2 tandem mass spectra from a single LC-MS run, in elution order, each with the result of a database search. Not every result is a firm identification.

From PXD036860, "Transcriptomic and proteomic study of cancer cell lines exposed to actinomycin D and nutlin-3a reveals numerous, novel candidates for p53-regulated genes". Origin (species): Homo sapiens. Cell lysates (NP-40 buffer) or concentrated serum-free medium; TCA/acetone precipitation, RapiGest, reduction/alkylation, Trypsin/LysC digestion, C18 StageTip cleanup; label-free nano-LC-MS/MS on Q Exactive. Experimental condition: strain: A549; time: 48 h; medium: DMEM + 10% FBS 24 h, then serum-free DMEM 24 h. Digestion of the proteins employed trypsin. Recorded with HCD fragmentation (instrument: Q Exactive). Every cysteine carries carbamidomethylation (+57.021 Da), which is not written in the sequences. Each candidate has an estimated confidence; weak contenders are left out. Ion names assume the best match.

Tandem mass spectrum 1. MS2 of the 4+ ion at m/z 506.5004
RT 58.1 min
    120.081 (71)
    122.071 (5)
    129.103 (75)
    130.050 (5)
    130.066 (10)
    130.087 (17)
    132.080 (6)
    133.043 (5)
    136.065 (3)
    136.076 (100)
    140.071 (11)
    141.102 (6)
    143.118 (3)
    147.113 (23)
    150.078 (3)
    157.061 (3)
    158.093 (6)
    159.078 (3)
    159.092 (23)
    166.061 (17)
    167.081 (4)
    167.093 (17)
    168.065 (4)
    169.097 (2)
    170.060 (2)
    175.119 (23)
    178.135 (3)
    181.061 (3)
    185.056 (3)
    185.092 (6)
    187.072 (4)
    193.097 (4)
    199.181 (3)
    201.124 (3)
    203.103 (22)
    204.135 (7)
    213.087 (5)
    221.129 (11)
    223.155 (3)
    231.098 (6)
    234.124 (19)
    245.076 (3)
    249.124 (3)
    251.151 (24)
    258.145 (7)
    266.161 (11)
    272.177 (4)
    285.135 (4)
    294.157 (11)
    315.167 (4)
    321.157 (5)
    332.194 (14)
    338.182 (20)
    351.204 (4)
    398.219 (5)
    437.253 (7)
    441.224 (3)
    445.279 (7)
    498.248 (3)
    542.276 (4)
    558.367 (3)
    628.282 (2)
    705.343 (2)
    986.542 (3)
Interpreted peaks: y1 175.119; y2 338.182; y3 437.253; b2 251.151; b3 398.219; b5 542.276; b6 705.343; y1-NH3 158.093; y2-NH3 321.157; b4-H2O^2+ 234.124; a2 223.155; HF internal 285.135; Imm-F 120.081; Imm-Y 136.076
ID: IHFSGYDNDRPGNLVYR
Confidence: 90%
Modifications: none | Theoretical neutral mass: 2021.9708 Da | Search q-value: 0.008 | Source protein: Serine protease 23 (PRSS23, O95084) | Precursor neutral mass: 2021.972 Da | Stretches of unproven order: I1-H2, S4-G5, D7-L14

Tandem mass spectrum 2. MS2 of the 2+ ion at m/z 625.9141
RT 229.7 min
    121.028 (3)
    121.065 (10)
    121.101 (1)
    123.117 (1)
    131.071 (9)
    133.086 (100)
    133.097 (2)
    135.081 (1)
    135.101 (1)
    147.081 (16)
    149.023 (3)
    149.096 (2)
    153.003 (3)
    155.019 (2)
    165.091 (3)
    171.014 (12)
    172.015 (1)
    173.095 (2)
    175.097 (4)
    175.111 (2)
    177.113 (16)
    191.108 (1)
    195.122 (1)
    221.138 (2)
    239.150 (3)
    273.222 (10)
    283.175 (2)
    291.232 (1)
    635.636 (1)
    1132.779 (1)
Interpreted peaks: no assignments
ID: unidentified
Precursor neutral mass: 1249.814 Da